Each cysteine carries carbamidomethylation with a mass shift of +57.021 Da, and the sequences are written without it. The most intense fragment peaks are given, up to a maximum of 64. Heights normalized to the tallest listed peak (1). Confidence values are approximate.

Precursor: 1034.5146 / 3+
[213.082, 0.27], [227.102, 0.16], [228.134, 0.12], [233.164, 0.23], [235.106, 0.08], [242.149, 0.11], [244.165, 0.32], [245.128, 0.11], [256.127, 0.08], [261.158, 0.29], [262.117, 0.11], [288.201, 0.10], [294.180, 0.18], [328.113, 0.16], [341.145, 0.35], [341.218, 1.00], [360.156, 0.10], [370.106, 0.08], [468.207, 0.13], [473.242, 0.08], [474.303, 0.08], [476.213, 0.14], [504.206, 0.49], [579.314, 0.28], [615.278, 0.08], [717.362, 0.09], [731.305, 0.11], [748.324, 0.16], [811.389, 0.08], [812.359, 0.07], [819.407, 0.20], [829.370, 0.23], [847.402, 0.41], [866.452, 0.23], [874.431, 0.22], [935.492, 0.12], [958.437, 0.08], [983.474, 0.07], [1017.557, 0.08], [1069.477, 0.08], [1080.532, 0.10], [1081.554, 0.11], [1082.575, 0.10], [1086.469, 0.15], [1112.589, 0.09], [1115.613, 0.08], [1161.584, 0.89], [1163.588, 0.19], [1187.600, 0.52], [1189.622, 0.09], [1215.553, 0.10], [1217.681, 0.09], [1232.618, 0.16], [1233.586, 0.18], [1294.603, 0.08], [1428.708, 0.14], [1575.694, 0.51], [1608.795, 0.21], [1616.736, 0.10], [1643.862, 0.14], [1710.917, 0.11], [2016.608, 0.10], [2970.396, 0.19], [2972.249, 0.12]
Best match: GPPDTPYTGAEFNLDIIIPENYPFVPPK
Match probability: 90%
Formula: C147H213N31O43 | Theoretical neutral mass: 3100.5434 Da | Error: -6.9 ppm | Matched intensity: 34% | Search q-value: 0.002 | Protein match: E2 ubiquitin-conjugating enzyme (A0A3Q0KIF4) | Location: 77-104 | Species: Schistosoma mansoni | Precursor neutral mass: 3100.522 Da | Order taken from the database: G1-T5, P6-T8, G9-E11, F12-D15, P19-P23, F24-V25, P27-K28
Matched peaks: y3 341.218, y10 1187.600, b15 1575.694, int(PENY) 504.206, int(PEN) 341.145, y2 244.165, b8 829.370, y5^2 294.180, int(PENYPF) 748.324, b11 1086.469, b5 468.207

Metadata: The sample was taken from Schistosoma mansoni. Conditions of this sample: material: male head; time: adult, 45 days after mouse infection; sex: male. Proteins were proteolysed with trypsin.